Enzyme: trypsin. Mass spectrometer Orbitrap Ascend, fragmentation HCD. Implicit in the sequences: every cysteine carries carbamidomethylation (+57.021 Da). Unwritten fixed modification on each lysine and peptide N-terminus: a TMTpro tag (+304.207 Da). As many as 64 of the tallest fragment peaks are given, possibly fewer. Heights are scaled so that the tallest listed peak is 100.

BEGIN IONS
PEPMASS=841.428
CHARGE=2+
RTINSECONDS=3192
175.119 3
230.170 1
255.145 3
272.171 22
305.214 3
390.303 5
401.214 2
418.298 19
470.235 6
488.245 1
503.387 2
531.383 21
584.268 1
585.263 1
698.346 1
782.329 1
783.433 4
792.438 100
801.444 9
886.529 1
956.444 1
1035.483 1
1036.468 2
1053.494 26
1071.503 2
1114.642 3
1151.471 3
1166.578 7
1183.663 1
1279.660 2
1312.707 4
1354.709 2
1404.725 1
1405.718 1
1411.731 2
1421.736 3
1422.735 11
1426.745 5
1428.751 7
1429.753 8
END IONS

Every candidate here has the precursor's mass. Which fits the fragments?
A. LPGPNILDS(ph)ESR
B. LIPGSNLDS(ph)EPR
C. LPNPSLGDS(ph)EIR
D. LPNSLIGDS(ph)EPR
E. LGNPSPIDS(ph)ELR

B
A count of matched b and y ions gives 2 for A, 8 for B, 2 for C, 5 for D and 2 for E.

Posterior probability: 0.99
Ion assignments:
175.12 y1
255.15 y2-NH3
272.17 y2
305.21 intact tag
390.30 a1
401.21 y3
418.30 b1
470.24 y4-H3PO4
503.39 a2
531.38 b2
584.27 internal-PGSNLD
585.26 y5-H3PO4
698.35 y6-H3PO4
792.44 precursor-H3PO4++
886.53 b6
956.44 y9-H3PO4
1053.49 y10-H3PO4
1114.64 b8
1151.47 y10
1166.58 y11-H3PO4
1183.66 b9-H3PO4
1312.71 b10-H3PO4